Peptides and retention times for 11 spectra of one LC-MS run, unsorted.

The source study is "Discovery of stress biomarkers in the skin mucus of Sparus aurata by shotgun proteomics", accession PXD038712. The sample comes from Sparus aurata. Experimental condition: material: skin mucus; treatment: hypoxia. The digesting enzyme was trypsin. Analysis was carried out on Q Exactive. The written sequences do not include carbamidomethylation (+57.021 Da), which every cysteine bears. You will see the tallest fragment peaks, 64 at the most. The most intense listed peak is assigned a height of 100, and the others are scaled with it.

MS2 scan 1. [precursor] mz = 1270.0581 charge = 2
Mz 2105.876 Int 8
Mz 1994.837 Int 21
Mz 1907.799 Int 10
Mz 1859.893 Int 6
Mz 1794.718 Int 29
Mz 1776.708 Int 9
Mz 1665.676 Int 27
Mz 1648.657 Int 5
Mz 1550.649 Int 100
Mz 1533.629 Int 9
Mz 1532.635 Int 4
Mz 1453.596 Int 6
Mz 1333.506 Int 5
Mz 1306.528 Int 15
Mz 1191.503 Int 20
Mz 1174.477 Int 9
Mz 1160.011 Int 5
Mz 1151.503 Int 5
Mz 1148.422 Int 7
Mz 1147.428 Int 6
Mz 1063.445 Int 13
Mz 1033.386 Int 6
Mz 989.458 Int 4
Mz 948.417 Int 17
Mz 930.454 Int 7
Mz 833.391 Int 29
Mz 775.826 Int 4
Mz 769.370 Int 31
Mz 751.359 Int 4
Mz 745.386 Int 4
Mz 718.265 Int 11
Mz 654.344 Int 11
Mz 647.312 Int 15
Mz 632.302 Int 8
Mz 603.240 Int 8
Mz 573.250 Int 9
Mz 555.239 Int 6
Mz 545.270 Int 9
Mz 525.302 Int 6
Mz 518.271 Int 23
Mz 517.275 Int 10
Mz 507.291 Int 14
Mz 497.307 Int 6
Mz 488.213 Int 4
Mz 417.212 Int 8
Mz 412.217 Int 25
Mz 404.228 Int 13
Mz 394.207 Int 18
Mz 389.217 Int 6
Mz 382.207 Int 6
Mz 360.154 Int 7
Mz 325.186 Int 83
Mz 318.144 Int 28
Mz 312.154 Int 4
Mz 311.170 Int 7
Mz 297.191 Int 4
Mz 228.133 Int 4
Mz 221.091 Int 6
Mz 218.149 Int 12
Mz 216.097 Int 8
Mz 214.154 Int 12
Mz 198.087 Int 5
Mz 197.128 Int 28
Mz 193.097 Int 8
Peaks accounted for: {"y2 +AK": 218.15, "y3 +W": 404.23, "y4 +N": 518.27, "y5 +E": 647.31, "y6 +W": 833.39, "y7 +D": 948.42, "y8 +D": 1063.45, "y9 +Q": 1191.50, "y10 +D": 1306.53, "y11 +F": 1453.60, "y12 +P": 1550.65, "y12^2+": 775.83, "y13 +D": 1665.68, "y14 +E": 1794.72, "y15 +I": 1907.80, "y16 +S": 1994.84, "y19^2+ +PVQ": 1160.01, "b2 +GY": 221.09, "b3 +P": 318.14, "b4 +V": 417.21, "b5 +Q": 545.27, "b6 +S": 632.30, "b7 +I": 745.39, "b9 +ED": 989.46, "y9-NH3": 1174.48, "y12-H2O": 1532.64, "y12-NH3": 1533.63, "y13-NH3": 1648.66, "y14-H2O": 1776.71, "y17-NH3": 2105.88, "y19-NH3^2+": 1151.50, "a2": 193.10, "a4": 389.22, "a5": 517.28, "int(PV)": 197.13, "int(QS-H2O)": 198.09, "int(QS)": 216.10, "int(VQ)": 228.13, "int(PVQ)": 325.19, "int(DPF)": 360.15, "int(PVQS)": 412.22, "int(PFDQ)": 488.21, "int(PVQSI)": 525.30, "int(PFDQD)": 603.24, "int(PVQSIE)": 654.34, "int(PFDQDD)": 718.27}
What it could be:
1. GYPVQSIEDPFDQDDWENWAK, probability 0.99
Elution time: 144.4 minutes

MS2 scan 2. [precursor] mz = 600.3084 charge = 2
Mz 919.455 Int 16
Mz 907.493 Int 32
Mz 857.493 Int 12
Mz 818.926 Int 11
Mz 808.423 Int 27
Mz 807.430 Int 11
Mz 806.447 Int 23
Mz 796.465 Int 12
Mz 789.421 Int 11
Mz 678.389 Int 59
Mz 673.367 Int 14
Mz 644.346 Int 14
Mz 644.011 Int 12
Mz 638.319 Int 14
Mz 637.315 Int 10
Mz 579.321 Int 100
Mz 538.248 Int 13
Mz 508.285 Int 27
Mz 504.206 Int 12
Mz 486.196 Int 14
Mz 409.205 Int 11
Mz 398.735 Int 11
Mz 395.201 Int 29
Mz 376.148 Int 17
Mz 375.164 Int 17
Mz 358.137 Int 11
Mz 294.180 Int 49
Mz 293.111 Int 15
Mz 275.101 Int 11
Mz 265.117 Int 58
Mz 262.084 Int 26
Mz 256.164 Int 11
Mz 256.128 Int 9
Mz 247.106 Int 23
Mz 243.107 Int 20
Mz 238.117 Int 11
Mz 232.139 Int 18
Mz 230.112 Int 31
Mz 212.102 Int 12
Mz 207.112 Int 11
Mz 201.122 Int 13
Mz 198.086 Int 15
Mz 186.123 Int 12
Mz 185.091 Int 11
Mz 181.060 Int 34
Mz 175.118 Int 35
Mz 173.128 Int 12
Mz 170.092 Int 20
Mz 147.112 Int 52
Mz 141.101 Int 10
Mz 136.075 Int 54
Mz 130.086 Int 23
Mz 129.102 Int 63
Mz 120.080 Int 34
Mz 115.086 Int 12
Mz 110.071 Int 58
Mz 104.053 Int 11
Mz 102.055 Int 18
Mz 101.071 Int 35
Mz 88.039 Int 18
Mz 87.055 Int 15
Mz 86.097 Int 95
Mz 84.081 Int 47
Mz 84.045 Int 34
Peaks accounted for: {"y1 +R": 175.12, "y2 +G": 232.14, "y3 +Y": 395.20, "y4 +L": 508.29, "y5 +A": 579.32, "y6 +V": 678.39, "y7 +Q": 806.45, "y8 +T": 907.49, "b2 +EY": 293.11, "y7-NH3": 789.42, "b2-H2O": 275.10, "b3-H2O": 376.15, "b4-H2O": 504.21, "a1": 102.06, "a2": 265.12, "immonium E-H2O": 84.05, "immonium L/I": 86.10, "immonium Q": 101.07, "immonium Y": 136.08}
What it could be:
1. EYTQVALYGR, probability 0.99
Elution time: 59.4 minutes

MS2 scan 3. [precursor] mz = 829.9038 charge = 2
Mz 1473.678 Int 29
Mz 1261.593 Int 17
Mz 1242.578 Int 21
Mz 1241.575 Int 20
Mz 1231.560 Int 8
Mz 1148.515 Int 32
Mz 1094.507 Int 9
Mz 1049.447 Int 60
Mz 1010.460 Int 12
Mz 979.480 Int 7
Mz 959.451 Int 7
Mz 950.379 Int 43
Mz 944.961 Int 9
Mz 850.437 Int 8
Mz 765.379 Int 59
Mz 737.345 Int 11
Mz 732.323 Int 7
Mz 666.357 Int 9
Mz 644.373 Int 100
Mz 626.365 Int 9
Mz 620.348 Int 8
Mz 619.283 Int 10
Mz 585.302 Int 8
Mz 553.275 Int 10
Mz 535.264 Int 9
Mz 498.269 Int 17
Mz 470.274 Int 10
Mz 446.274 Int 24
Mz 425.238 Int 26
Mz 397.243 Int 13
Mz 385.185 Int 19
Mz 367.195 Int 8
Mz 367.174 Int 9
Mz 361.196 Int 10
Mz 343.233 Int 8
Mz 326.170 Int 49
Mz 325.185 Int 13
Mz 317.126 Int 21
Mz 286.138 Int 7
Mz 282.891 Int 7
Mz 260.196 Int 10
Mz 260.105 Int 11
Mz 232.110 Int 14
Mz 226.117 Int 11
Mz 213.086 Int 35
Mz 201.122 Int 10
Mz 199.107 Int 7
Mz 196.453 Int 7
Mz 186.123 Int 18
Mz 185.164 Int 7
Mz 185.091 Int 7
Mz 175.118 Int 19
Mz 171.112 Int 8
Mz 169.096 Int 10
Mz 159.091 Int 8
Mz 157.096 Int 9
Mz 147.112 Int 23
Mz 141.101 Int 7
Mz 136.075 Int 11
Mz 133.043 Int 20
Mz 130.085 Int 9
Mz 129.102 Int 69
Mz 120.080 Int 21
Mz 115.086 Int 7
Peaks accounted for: {"y1 +R": 175.12, "y2 +W": 361.20, "y4 +EE": 619.28, "y7 +SED": 950.38, "y8 +V": 1049.45, "y9 +V": 1148.52, "y10 +L": 1261.59, "y12 +PD": 1473.68, "y12^2+": 737.35, "b2 +GK": 186.12, "b2-NH3": 169.10, "int(PDL)": 326.17, "int(PDLV)": 425.24, "immonium W": 159.09}
What it could be:
1. GKPDLVVSEDEEWR, probability 0.99
Elution time: 66.0 minutes

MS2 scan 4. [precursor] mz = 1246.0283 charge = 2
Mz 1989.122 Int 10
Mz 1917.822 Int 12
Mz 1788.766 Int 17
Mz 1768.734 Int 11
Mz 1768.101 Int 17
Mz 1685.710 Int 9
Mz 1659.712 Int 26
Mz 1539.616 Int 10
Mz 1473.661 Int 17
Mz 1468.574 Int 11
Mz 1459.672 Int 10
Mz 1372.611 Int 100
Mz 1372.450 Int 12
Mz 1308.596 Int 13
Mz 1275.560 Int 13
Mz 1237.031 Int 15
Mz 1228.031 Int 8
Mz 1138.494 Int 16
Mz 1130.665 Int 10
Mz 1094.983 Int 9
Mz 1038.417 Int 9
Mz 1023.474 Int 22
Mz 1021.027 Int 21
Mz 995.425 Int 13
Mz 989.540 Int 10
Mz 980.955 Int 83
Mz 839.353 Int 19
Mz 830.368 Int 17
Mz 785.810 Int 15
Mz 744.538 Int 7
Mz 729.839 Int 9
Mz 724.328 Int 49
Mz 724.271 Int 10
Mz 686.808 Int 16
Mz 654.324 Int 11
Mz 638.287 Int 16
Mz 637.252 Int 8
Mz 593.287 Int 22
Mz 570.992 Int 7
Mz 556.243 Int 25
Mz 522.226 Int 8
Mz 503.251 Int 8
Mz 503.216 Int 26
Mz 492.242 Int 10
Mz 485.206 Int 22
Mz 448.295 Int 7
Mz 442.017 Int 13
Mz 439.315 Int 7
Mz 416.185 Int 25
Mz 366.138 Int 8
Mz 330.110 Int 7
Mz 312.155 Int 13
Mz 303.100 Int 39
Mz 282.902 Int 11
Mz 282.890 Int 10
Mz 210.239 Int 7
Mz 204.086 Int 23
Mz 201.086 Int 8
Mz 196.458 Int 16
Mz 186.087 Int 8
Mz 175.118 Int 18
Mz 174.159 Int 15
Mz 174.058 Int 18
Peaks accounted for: {"y1 +R": 175.12, "y4 +TSE": 492.24, "y5 +T": 593.29, "y6 +M": 724.33, "y7 +D": 839.35, "y9 +AI": 1023.47, "y10 +D": 1138.49, "y11 +H": 1275.56, "y11^2+": 638.29, "y12 +P": 1372.61, "y12^2+": 686.81, "y13 +T": 1473.66, "y15 +GE": 1659.71, "y15^2+": 830.37, "y16 +E": 1788.77, "y17 +E": 1917.82, "y20^2+ +LSA": 1094.98, "b1 +[Acetyl]-M": 174.06, "b2 +E": 303.10, "b3 +L": 416.19, "b4 +S": 503.22, "b13": 1468.57, "b14 +A": 1539.62, "b4-H2O": 485.21, "b5-H2O": 556.24, "prec-H2O^2+": 1237.03, "int(AE)": 201.09}
What it could be:
1. [Acetyl]-MELSAEEGETPHDAIDMTTSER, probability 0.99
Elution time: 108.9 minutes

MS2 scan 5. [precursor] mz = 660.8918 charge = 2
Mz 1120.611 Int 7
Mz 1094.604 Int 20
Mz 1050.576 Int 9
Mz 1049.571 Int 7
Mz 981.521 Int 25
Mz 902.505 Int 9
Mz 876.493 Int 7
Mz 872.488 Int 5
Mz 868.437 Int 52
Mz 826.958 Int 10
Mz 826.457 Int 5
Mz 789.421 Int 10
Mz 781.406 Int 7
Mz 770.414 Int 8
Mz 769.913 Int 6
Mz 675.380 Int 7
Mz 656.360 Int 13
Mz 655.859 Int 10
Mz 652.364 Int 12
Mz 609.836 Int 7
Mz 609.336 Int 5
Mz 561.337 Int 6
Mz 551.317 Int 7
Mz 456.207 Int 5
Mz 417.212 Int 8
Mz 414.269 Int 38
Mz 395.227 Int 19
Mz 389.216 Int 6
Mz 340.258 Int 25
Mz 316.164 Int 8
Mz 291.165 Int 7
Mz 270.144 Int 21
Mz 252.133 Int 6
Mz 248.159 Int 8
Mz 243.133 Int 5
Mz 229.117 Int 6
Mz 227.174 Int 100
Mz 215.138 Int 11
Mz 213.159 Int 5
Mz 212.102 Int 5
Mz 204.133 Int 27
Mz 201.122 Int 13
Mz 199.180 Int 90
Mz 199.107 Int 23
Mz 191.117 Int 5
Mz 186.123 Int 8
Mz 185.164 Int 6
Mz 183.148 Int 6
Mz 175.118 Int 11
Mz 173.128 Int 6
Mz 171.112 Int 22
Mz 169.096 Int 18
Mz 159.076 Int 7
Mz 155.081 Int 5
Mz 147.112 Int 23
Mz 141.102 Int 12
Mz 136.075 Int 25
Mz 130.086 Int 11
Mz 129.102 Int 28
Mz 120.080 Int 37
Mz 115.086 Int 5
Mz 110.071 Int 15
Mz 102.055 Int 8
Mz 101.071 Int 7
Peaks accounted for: {"y1 +K": 147.11, "y2 +T": 248.16, "y3 +F": 395.23, "y5 +GV": 551.32, "y6 +T": 652.36, "y7 +E": 781.41, "y8 +S": 868.44, "y9 +I": 981.52, "y10 +L": 1094.60, "b2 +LL": 227.17, "b3 +L": 340.26, "y1-H2O": 129.10, "y1-NH3": 130.09, "a2": 199.18, "int(TG)": 159.08, "int(IS-CO)": 173.13, "int(IS)": 201.12, "immonium E": 102.06, "immonium F": 120.08}
What it could be:
1. LLLISETGVFTK, probability 0.99
Elution time: 124.2 minutes

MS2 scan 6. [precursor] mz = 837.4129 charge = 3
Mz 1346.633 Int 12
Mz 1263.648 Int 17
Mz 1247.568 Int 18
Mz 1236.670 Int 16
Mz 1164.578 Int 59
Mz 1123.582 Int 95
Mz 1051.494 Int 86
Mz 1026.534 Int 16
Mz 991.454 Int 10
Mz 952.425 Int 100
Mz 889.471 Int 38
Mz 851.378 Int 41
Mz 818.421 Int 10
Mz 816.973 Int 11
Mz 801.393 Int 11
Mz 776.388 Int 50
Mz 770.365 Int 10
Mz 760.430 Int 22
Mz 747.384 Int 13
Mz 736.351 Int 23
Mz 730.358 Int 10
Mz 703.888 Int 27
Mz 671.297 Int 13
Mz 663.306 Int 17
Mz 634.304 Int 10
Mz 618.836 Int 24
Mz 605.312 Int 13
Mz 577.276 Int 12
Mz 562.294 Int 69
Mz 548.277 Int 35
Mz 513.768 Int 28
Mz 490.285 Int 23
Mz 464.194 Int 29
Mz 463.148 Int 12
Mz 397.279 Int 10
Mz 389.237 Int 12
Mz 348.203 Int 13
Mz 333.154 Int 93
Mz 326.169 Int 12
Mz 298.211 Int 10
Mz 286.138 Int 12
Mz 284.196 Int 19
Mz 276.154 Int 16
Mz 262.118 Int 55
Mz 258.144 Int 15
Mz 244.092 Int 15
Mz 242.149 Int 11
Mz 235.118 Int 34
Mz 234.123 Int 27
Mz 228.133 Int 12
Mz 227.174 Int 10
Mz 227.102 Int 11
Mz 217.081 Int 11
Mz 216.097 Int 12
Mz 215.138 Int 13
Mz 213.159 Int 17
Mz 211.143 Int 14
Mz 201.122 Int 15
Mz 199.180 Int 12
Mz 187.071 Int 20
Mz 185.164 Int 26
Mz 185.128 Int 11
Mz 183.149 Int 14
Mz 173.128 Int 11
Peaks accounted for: {"y2 +EK": 276.15, "y3 +I": 389.24, "y4 +T": 490.29, "y5 +D": 605.31, "y6 +M": 736.35, "y7 +D": 851.38, "y8 +T": 952.43, "y9 +V": 1051.49, "y10 +I": 1164.58, "y11 +V": 1263.65, "b2 +NF": 262.12, "b3 +A": 333.15, "b4 +M": 464.19, "b5 +I": 577.28, "b6 +G": 634.30, "b7 +L": 747.38, "b8 +A": 818.42, "b13": 1247.57, "b14 +V": 1346.63, "y2-H2O": 258.14, "b7-NH3": 730.36, "b8-NH3": 801.39, "a2": 234.12, "int(VT-CO)": 173.13, "int(LA)": 185.13, "int(VI-CO)": 185.16, "int(GE)": 187.07, "int(VT)": 201.12, "int(VI)": 213.16, "int(TI)": 215.14, "int(TD)": 217.08, "int(GLA)": 242.15, "int(GGE)": 244.09, "int(IGL)": 284.20, "int(GEV)": 286.14, "int(TDMD)": 463.15}
What it could be:
1. NFAMIGLAGGEGEVIVTDMDTIEK, probability 0.99
Elution time: 146.2 minutes

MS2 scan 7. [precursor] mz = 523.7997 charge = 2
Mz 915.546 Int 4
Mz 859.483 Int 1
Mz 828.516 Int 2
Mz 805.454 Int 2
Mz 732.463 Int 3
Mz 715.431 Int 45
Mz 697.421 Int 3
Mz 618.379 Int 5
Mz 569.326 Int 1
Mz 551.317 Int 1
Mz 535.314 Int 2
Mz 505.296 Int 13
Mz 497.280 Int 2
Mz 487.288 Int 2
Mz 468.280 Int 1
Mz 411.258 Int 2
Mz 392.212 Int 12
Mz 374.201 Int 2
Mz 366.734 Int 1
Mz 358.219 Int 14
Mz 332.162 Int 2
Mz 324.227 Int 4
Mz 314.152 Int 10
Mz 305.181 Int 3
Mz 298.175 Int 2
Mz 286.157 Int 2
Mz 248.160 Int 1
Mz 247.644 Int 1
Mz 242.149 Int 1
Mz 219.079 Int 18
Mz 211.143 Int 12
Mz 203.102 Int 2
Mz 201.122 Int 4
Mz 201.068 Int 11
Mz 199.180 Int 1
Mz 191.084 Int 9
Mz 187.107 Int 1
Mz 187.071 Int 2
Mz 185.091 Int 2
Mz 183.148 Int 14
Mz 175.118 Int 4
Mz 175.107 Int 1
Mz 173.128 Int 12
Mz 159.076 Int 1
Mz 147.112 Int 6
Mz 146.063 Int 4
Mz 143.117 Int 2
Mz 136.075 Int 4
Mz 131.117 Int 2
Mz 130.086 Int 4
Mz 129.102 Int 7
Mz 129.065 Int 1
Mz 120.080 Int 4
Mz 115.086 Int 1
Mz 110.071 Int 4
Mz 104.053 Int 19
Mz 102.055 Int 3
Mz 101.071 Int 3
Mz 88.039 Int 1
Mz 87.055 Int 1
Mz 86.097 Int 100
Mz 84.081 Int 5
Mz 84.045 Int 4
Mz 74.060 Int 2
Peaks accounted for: {"y1 +K": 147.11, "y2 +T": 248.16, "y3 +G": 305.18, "y4 +S": 392.21, "y5 +I": 505.30, "y6 +I": 618.38, "y7 +P": 715.43, "y7^2+": 358.22, "y8 +I": 828.52, "y9 +S": 915.55, "b2 +MS": 219.08, "b3 +I": 332.16, "y1-H2O": 129.10, "y1-NH3": 130.09, "y4-H2O": 374.20, "y5-H2O": 487.29, "y7-H2O": 697.42, "b2-H2O": 201.07, "b3-H2O": 314.15, "a2": 191.08, "int(GT)": 159.08, "int(SI-CO)": 173.13, "int(IP-CO)": 183.15, "int(SI)": 201.12, "int(IP)": 211.14, "int(SIP)": 298.18, "int(IPI)": 324.23, "int(SIPI)": 411.26, "int(PIISG)": 468.28, "int(PIISGT)": 569.33, "immonium T": 74.06, "immonium K-NH3": 84.08, "immonium L/I": 86.10, "immonium M": 104.05}
What it could be:
1. MSIPIISGTK, probability 0.99
Elution time: 88.7 minutes

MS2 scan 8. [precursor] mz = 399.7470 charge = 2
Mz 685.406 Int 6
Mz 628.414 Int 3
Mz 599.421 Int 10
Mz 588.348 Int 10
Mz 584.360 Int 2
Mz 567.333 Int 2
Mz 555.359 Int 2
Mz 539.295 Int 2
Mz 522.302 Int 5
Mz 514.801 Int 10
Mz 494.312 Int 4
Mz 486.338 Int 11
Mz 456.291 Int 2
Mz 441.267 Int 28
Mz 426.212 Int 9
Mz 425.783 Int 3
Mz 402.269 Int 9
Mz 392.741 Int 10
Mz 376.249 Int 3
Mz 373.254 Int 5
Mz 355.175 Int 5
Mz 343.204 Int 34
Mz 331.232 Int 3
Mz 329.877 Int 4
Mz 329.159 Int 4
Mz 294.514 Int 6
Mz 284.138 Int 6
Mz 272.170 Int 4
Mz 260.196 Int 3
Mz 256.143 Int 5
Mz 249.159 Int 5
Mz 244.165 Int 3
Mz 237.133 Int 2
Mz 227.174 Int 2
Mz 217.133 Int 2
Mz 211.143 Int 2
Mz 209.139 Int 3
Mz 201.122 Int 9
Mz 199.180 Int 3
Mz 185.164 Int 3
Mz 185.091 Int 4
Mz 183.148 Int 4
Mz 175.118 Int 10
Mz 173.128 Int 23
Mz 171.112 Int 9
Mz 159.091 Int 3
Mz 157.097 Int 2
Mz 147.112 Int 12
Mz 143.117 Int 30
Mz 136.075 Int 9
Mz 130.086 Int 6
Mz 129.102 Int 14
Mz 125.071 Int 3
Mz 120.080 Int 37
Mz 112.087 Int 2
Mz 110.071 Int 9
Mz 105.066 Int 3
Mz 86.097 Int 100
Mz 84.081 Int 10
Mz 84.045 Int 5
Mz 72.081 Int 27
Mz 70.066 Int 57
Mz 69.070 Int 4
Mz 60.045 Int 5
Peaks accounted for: {"y1 +K": 147.11, "y2 +L": 260.20, "y3 +A": 331.23, "y4 +A": 402.27, "y5 +W": 588.35, "y6 +P": 685.41, "y6^2+": 343.20, "b2 +IP": 211.14, "b5 +WAA": 539.30, "y1-H2O": 129.10, "y1-NH3": 130.09, "a2": 183.15, "int(WAA)": 329.16, "int(PWA)": 355.18, "int(PWAA)": 426.21, "immonium P": 70.07, "immonium K-NH3": 84.08, "immonium L/I": 86.10, "immonium W": 159.09}
What it could be:
1. IPWAALK, probability 0.99
Elution time: 75.0 minutes

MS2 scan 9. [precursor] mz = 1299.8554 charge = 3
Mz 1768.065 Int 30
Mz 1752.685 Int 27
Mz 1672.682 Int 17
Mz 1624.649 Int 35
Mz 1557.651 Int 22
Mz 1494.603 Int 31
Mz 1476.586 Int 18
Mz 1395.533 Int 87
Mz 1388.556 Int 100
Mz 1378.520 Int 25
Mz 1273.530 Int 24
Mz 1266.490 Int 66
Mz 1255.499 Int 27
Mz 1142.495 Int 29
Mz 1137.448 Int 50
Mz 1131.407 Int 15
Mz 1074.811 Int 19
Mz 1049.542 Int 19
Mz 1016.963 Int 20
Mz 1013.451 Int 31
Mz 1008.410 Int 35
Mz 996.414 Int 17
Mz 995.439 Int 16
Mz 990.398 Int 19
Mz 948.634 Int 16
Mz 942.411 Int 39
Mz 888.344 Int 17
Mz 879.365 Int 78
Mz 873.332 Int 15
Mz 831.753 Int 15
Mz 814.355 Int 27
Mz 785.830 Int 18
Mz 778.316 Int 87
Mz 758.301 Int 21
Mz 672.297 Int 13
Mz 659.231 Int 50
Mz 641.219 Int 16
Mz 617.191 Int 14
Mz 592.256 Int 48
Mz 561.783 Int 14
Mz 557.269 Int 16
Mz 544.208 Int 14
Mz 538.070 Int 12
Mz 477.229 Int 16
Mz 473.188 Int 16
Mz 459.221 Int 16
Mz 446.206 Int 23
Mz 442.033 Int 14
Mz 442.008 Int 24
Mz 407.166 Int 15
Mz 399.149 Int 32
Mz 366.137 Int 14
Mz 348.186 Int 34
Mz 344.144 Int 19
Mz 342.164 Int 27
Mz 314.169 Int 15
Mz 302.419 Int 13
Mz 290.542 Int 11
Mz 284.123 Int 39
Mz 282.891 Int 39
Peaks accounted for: {"y3 +NSK": 348.19, "y4 +E": 477.23, "y5 +D": 592.26, "y7 +GE": 778.32, "y8 +T": 879.37, "y9 +E": 1008.41, "y10 +E": 1137.45, "y11 +E": 1266.49, "y12 +E": 1395.53, "y13 +V": 1494.60, "y15 +EE": 1752.69, "y22^2+": 1255.50, "y24^2+ +MD": 1378.52, "b3 +[Acetyl]-ADI": 342.16, "b7": 814.36, "b8 +Q": 942.41, "b9 +A": 1013.45, "b10 +E": 1142.50, "b11 +M": 1273.53, "b12 +D": 1388.56, "y4-H2O": 459.22, "y9-H2O": 990.40, "y13-H2O": 1476.59, "b9-H2O": 995.44, "b9-NH3": 996.41, "a3": 314.17, "int(DPA)": 284.12, "int(DID)": 344.14, "int(DPAD)": 399.15, "int(EDVE)": 473.19, "int(PADME)": 544.21, "int(PADMED)": 659.23}
What it could be:
1. [Acetyl]-ADIDNKDQAEMDPADMEDVEEVEEEETGEDENSK, probability 0.99
Elution time: 128.2 minutes

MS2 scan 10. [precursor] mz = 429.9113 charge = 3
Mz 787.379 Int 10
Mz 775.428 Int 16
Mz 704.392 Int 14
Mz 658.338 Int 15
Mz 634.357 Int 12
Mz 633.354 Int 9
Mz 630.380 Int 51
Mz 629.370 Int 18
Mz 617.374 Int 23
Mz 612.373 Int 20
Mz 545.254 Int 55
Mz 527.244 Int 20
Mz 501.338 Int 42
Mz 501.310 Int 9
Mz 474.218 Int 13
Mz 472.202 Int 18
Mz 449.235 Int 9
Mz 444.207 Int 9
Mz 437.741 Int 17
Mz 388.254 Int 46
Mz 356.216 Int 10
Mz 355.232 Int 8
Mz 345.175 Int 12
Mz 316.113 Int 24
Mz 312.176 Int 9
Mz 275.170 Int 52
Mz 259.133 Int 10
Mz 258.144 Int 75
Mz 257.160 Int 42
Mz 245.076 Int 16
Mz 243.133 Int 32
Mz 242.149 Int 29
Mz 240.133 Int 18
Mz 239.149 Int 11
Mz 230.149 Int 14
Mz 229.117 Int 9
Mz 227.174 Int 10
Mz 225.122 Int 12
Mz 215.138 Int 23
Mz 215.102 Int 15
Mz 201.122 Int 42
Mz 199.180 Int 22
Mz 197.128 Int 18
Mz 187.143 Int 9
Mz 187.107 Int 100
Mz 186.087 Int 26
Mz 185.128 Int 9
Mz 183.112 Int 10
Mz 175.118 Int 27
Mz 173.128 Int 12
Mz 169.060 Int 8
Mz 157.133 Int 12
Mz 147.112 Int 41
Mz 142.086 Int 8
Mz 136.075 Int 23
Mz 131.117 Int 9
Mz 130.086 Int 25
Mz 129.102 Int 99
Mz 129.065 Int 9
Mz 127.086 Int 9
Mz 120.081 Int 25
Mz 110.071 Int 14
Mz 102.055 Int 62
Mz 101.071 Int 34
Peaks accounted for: {"y1 +K": 147.11, "y2 +Q": 275.17, "y3 +I": 388.25, "y4 +L": 501.34, "y5 +E": 630.38, "b2 +TK": 230.15, "b3 +D": 345.18, "b4 +E": 474.22, "b5 +A": 545.25, "b6 +L": 658.34, "b7 +E": 787.38, "y1-H2O": 129.10, "y1-NH3": 130.09, "y2-H2O": 257.16, "y2-NH3": 258.14, "y5-H2O": 612.37, "b5-H2O": 527.24, "int(DEA)": 316.11, "int(LIQ)": 355.23, "int(LEL)": 356.22, "int(KDEA)": 444.21, "immonium Q": 101.07, "immonium E": 102.06}
What it could be:
1. TKDEALELIQK, probability 0.99
Elution time: 54.1 minutes

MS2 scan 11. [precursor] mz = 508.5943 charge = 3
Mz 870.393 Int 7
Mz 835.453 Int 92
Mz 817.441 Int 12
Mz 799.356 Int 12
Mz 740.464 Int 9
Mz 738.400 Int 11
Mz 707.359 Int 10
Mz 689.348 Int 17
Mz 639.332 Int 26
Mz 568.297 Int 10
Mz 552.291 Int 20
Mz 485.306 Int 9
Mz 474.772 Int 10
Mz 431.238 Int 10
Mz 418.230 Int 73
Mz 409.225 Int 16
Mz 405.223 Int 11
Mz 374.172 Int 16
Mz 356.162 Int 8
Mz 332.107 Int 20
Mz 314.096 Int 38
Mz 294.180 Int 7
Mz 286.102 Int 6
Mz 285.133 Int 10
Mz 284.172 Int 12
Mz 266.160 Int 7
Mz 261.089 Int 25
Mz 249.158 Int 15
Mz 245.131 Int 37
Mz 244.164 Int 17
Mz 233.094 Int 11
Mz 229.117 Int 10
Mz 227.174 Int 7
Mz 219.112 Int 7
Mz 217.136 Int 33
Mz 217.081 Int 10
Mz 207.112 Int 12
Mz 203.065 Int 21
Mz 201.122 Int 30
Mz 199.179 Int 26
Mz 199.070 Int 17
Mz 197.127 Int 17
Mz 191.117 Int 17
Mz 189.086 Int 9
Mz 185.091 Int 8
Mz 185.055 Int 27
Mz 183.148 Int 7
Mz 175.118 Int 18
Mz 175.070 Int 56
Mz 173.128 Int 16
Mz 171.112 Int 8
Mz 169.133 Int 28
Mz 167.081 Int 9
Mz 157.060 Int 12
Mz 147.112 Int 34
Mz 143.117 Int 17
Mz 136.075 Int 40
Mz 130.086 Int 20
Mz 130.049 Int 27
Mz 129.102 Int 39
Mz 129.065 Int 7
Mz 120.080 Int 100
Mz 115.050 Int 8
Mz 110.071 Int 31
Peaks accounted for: {"y1 +K": 147.11, "y2 +H": 284.17, "y3 +F": 431.24, "y4 +H": 568.30, "y5 +A": 639.33, "y6 +V": 738.40, "y7 +P": 835.45, "y7^2+": 418.23, "y8^2+ +I": 474.77, "b2 +DS": 203.07, "b3 +E": 332.11, "y1-H2O": 129.10, "y1-NH3": 130.09, "y2-H2O": 266.16, "b2-H2O": 185.06, "b3-H2O": 314.10, "a2": 175.07, "int(VA-CO)": 143.12, "int(PV-CO)": 169.13, "int(VA)": 171.11, "int(SE-CO)": 189.09, "int(PV)": 197.13, "int(SE-H2O)": 199.07, "int(LI-CO)": 199.18, "int(SE)": 217.08, "int(ML-CO)": 217.14, "int(LI)": 227.17, "int(EM-CO)": 233.09, "int(ML)": 245.13, "int(EM)": 261.09, "int(HF)": 285.13, "int(EML-H2O)": 356.16, "int(EML)": 374.17, "int(PVAH)": 405.22, "int(PVAHF)": 552.29, "int(PVAHFH)": 689.35, "immonium H": 110.07, "immonium F": 120.08}
What it could be:
1. DSEMLIPVAHFHK, probability 0.99
Elution time: 85.9 minutes